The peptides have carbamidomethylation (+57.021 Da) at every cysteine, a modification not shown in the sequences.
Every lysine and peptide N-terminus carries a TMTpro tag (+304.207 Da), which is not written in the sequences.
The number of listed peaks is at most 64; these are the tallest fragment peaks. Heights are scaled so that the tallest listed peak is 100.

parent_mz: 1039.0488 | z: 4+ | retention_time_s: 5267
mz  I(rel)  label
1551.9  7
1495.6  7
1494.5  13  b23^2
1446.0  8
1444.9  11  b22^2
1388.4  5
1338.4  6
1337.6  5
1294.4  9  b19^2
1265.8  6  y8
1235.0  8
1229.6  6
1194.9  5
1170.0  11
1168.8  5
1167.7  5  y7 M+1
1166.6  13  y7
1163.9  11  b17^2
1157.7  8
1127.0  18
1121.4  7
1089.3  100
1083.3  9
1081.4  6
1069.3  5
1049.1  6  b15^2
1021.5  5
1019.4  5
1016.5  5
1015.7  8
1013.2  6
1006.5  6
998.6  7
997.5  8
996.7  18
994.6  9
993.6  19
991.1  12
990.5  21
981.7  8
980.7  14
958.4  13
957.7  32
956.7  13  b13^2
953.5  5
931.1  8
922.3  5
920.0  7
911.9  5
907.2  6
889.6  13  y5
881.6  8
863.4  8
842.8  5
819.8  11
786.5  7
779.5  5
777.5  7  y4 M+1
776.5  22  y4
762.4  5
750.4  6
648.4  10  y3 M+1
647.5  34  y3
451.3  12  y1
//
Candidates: {"KPTTDEGTASSEVNATEEMSTLVNYIEPVK": 0.99}
Chemical formula: C161[13C]21H297N37[15N]6O63S
Monoisotopic mass: 4152.1606 Da
Intensity explained: 27%
Cleavages seen: 10 of 29
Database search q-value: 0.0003
Protein: 1-phosphatidylinositol 4,5-bisphosphate phosphodiesterase beta-3 (PLCB3, Q01970)
Residues: 572-601

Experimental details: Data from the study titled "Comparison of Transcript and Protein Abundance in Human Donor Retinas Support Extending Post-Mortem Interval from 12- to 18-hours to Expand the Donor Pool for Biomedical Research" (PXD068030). The sample comes from Homo sapiens. Sample details: material: retina (macular punch inferior to fovea); mixed in multiplex: post-mortem interval 12 h and 18 h, 7 donors; fraction: high pH fraction 27% acetonitrile. Proteins were proteolysed with trypsin. Which instrument and fragmentation? Orbitrap Eclipse and CID. Fragment masses are of low resolution, good to about 0.5 m/z.